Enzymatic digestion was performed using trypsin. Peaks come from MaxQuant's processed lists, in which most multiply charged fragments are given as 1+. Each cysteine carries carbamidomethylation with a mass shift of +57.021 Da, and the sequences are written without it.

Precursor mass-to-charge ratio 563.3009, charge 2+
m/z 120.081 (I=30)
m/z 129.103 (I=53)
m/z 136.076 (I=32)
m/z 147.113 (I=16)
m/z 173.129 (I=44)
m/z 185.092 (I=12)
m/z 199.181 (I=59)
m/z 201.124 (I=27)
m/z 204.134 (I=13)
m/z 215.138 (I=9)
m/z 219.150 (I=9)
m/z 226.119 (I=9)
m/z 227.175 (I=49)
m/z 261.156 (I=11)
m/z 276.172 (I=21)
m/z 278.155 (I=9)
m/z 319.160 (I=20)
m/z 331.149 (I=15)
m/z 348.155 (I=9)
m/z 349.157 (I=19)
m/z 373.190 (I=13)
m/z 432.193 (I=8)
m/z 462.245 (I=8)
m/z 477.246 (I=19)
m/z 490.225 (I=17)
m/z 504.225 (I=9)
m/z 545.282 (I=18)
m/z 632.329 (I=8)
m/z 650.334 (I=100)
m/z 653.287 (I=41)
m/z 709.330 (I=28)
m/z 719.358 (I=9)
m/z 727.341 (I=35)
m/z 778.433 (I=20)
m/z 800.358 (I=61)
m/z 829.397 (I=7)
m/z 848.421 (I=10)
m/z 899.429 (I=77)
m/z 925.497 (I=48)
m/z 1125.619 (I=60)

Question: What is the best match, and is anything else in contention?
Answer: LLVFYNDNK
Reliability: 99%

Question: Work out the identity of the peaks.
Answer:
imm. F 120.08
y1-18 129.10
imm. Y 136.08
y1 147.11
a2 199.18
b2 227.18
y2 261.16
y4 490.23
y5 653.29
y6 800.36
b7-17 848.42
y7 899.43

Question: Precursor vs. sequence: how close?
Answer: We calculate m/z 563.3006, so the error is +0.6 ppm.

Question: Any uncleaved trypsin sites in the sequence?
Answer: Missed cleavages: none.

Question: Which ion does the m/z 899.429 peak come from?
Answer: The peak at m/z 899.429 comes from y7, that is, the last 7 residues (VFYNDNK), charge 1+.